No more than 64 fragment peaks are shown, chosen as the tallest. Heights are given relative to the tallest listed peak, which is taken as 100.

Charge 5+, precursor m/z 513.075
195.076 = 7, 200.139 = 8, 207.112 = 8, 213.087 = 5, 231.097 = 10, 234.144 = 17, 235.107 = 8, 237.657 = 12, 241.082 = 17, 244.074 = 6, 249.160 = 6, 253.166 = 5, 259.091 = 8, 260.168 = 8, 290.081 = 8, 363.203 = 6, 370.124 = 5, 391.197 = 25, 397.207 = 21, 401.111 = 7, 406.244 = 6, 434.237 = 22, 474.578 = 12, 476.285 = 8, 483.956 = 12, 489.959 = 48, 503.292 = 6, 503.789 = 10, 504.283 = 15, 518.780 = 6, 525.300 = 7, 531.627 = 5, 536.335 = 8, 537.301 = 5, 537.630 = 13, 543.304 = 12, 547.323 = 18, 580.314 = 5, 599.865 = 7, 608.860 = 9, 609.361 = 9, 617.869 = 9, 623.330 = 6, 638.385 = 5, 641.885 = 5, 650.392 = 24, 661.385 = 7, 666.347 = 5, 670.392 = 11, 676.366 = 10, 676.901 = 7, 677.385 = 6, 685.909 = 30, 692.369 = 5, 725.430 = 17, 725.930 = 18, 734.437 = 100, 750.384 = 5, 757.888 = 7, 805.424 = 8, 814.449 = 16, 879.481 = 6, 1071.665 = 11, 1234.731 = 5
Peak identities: b_2 = 200.139, internal AY-CO = 207.112, internal EE-CO = 231.097, y_2 = 234.144, internal AY = 235.107, internal EE-H2O = 241.082, b_3-H2O = 253.166, internal EE = 259.091, internal EC(+57.02) = 290.081, internal KAY = 363.203, y_3 = 397.207, a_4 = 406.244, b_4 = 434.237, internal KAYL = 476.285, y_12³⁺ = 489.959, y_4 = 525.300, y_13³⁺ = 543.304, b_5 = 547.323, y_9²⁺ = 599.865, y_5 = 638.385, y_10-NH3²⁺ = 641.885, y_10²⁺ = 650.392, b_6 = 676.366, y_11-H2O²⁺ = 676.901, y_11²⁺ = 685.909, y_12-H2O²⁺ = 725.430, y_12-NH3²⁺ = 725.930, y_12²⁺ = 734.437, y_13²⁺ = 814.449
Match: AKAYLEEEC(+57.02)PATLRKYLKYSK
Reliability: 99%
Modified residues: carbamidomethylation on C9 | Elemental formula: C116H185N29O34S | Calculated monoisotopic mass: 2560.3359 Da | Matched intensity: 63% | Protein's organism: Homo sapiens | Precursor neutral mass: 2560.339 Da | Order not fixed by the main ion series: A1-K2, A3-Y4, L13-Y16, S20-K21

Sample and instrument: The sample was obtained from Homo sapiens. Digested with trypsin. Fragment ions were generated by HCD.